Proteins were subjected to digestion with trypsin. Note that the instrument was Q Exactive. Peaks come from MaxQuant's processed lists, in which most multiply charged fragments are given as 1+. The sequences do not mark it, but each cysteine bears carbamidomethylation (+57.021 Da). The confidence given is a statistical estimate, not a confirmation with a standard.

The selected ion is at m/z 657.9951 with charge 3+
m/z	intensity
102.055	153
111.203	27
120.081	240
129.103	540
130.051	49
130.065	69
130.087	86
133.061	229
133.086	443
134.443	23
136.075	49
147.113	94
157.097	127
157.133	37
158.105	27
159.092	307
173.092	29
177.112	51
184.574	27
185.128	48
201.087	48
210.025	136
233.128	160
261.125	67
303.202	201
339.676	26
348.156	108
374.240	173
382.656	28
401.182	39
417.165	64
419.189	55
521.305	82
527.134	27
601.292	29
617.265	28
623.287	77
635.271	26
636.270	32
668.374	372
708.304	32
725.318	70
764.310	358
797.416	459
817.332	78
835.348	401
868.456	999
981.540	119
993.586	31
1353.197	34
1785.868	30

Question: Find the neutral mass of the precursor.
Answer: Multiplying (m/z − 1.00728) by 3 gives a neutral mass of 1970.963 Da.

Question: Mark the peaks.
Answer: 147.113 y1 +K | 303.202 y3 +GV | 374.240 y4 +A | 521.305 y5 +F | 668.374 y6 +F | 797.416 y7 +E | 868.456 y8 +A | 981.540 y9 +I | 157.097 b2 +GV | 130.087 y1-17 | 129.103 a2 | 157.133 int(AI-28) | 173.092 int(EA-28) | 185.128 int(AI) | 201.087 int(EA) | 233.128 int(PY-28) | 261.125 int(PY) | 348.156 int(PYS) | 419.189 int(PYSA) | 635.271 int(PYSASE) | 102.055 imm E | 120.081 imm F | 136.075 imm Y

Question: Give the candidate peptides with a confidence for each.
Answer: GVPYSASEEAIAEFFAGVK
Confidence in the match: 99%

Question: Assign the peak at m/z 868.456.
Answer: m/z 868.456 is y8: the last 8 residues (AEFFAGVK), charge 1+.

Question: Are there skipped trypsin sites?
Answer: No, none.